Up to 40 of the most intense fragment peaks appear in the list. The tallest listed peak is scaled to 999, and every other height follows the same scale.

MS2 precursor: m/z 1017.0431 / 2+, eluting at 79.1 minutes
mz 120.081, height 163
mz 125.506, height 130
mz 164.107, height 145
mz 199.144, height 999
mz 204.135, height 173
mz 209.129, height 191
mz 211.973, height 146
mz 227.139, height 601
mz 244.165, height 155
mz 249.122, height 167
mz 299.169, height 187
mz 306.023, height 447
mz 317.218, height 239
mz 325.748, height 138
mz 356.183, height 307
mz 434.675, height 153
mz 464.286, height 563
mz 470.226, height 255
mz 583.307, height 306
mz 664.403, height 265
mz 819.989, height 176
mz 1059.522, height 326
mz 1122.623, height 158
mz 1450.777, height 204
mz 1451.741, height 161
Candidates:
1) (ac)-AIENIDTLTNLESLFLGK (40%)
Measured neutral mass: 2032.072 Da
Marked peaks: imm F at 120.081 | a2 at 199.144 | y2 at 204.135 | b2-H2O at 209.129 | b2 at 227.139 | y3 at 317.218 | b3 at 356.183 | y4 at 464.286 | b4 at 470.226 | b5 at 583.307 | y6 at 664.403 | y13 at 1450.777

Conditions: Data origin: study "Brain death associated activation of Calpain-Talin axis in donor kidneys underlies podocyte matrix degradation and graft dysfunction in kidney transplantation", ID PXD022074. The sample was sourced from Homo sapiens. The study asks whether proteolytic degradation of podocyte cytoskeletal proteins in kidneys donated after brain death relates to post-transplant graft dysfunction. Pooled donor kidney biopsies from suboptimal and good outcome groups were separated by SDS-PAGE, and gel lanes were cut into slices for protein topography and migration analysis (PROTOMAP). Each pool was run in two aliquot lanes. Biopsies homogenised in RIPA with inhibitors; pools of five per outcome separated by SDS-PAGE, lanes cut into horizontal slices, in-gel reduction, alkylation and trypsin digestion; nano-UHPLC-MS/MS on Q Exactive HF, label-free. The sample: run type: fraction series; material: kidney cortex biopsy, pooled; fraction: gel slice 14. Digestion enzyme: trypsin. The mass spectrometer was Q Exactive HF.